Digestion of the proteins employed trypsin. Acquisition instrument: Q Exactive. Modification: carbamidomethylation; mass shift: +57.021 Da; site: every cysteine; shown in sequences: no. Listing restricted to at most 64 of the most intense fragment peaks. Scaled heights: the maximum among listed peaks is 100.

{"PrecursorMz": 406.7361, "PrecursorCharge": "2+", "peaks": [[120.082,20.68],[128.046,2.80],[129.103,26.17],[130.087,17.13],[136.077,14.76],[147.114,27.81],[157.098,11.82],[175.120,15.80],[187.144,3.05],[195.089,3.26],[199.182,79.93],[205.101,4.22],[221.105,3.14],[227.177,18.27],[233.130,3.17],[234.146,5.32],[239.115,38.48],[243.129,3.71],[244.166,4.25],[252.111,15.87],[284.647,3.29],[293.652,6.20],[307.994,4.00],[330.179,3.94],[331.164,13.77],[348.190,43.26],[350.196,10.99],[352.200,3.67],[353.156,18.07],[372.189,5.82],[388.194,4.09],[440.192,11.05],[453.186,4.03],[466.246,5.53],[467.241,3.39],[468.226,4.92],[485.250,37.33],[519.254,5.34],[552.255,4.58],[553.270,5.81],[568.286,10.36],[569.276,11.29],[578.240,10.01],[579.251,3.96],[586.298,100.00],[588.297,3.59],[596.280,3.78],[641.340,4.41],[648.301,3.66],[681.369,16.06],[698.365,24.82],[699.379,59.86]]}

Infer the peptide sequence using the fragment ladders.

With a charge of 2+, the precursor at m/z 406.7361 amounts to 811.458 Da as a neutral molecule.

y ladder from the C-terminus, baseline water + proton = 19.018:
y1 147.114: +128.096 = K
y2 234.146: +87.032 = S
y3 348.190: +114.044 = N
y4 485.250: +137.060 = H
y5 586.298: +101.048 = T
y6 699.379: +113.081 = L/I
MH+ - last y ion: 113.09 = L/I

With a calculated mass of 811.455 Da, ILTHNSK is the matched peptide. The mass differences alone cannot distinguish L from I.

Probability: 99%
Peaks accounted for: 129.103 -> y1-H2O | 130.087 -> y1-NH3 | 147.114 -> y1 | 199.182 -> a2 | 221.105 -> int(TH-H2O) | 227.177 -> b2 | 234.146 -> y2 | 239.115 -> int(TH) | 243.129 -> y4++ | 252.111 -> int(HN) | 284.647 -> y5-H2O++ | 293.652 -> y5++ | 330.179 -> y3-H2O | 331.164 -> y3-NH3 | 348.190 -> y3 | 350.196 -> y6++ | 352.200 -> int(LTH) | 440.192 -> int(THNS) | 466.246 -> int(LTHN) | 467.241 -> y4-H2O | 468.226 -> y4-NH3 | 485.250 -> y4 | 568.286 -> y5-H2O | 569.276 -> y5-NH3 | 586.298 -> y5 | 681.369 -> y6-H2O | 699.379 -> y6